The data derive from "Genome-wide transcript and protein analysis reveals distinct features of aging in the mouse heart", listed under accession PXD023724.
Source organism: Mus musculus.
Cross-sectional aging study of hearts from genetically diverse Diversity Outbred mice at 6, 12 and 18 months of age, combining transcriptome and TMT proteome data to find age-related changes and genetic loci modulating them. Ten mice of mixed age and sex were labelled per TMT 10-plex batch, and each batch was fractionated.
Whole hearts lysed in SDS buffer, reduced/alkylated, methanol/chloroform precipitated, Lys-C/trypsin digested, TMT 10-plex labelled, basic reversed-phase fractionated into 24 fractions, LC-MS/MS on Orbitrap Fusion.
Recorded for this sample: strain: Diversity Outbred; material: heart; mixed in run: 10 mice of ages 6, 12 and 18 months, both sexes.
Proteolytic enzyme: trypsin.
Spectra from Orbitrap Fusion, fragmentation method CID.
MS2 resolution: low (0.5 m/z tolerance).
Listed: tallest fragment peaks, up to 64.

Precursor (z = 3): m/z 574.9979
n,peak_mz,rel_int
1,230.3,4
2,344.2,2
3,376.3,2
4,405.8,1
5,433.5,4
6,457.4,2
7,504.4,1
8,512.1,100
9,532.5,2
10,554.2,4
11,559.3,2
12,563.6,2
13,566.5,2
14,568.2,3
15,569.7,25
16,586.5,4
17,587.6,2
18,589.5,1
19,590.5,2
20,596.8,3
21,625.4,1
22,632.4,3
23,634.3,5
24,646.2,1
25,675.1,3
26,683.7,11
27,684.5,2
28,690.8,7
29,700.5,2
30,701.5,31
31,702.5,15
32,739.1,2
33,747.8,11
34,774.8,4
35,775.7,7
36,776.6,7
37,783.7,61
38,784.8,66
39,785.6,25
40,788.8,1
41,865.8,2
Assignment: no peptide assigned
Neutral mass: 1721.972 Da